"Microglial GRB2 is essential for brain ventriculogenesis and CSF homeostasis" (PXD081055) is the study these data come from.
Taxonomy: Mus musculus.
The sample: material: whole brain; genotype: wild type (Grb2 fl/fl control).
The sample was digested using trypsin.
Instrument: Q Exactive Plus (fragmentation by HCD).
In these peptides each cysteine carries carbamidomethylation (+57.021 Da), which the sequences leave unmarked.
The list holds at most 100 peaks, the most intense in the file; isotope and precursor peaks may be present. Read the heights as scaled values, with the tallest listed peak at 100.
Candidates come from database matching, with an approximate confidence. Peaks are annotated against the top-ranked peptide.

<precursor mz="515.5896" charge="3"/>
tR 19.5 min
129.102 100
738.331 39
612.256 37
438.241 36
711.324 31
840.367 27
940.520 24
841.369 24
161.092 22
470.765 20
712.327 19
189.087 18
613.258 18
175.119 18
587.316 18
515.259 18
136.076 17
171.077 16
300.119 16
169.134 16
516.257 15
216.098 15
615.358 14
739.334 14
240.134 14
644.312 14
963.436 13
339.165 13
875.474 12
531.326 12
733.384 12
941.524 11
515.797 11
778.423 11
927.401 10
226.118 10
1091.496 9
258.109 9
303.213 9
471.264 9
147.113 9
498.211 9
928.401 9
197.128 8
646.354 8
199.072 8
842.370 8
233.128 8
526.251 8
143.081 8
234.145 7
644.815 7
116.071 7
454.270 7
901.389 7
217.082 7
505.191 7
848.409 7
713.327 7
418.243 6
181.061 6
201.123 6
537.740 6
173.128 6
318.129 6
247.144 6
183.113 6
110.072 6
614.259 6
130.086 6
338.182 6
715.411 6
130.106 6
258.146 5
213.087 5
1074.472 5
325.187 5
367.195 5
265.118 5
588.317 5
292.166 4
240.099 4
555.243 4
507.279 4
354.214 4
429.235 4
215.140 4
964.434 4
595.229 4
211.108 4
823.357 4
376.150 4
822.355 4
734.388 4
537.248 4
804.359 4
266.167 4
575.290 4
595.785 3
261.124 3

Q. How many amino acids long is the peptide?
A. The peptide has 13 residues.

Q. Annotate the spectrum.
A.
147.113 → y1
303.213 → y2
418.243 → y3
531.326 → y4
266.167 → y4^2
646.354 → y5
733.384 → y6
367.195 → y6^2
848.409 → y7
963.436 → y8
1091.496 → y9
595.785 → y10^2
644.312 → y11^2
258.146 → b2
454.270 → b4
129.102 → y1-H2O
130.086 → y1-NH3
1074.472 → y9-NH3
537.248 → y9-H2O^2
537.740 → y9-NH3^2
240.134 → b2-H2O
130.106 → y1-H2O M+1
644.815 → y11^2 M+1
734.388 → y6 M+1
964.434 → y8 M+1

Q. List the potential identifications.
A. {"KEPVQDDSDLDRK": "99%"}
Apparently also in the isolation window: TSEVNCYR (2+), giving y1 175.119, b2 189.087, b3 318.129, y2 338.182, y3 498.211, y4 612.256, y5 711.324, y6 840.367, y7 927.401